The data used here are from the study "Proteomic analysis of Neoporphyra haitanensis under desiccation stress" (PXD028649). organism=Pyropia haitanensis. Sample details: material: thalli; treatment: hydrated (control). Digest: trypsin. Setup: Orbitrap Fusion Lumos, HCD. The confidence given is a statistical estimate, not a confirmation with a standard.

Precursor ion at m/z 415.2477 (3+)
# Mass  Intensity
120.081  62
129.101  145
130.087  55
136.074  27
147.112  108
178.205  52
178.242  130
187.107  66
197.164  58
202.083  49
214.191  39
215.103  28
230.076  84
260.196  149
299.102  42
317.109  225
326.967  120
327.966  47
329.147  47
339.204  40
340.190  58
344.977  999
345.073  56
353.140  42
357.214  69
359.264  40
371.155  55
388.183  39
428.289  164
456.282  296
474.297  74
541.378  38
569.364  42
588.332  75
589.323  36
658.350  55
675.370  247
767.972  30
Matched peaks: y1 +K = 147.112, y2 +L = 260.196, y3 +V = 359.264, y4 +D = 474.297, y5 +N = 588.332, y6 +S = 675.370, b3 +KLD = 357.214, b4 +V = 456.282, b5 +L = 569.364, y1-H2O = 129.101, y1-NH3 = 130.087, y6-NH3 = 658.350, b3-H2O = 339.204, b3-NH3 = 340.190, a2 = 214.191, a4 = 428.289, int(SND) = 317.109, int(NDV) = 329.147
Peptide call: KLDVLSNDVLK
Match probability: 0.99
Calculated monoisotopic mass: 1242.7184 Da
Precursor mass error: +2.3 ppm
Intensity explained: 48%
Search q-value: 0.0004
Precursor neutral mass: 1242.721 Da
Stretches of unproven order: K1-D3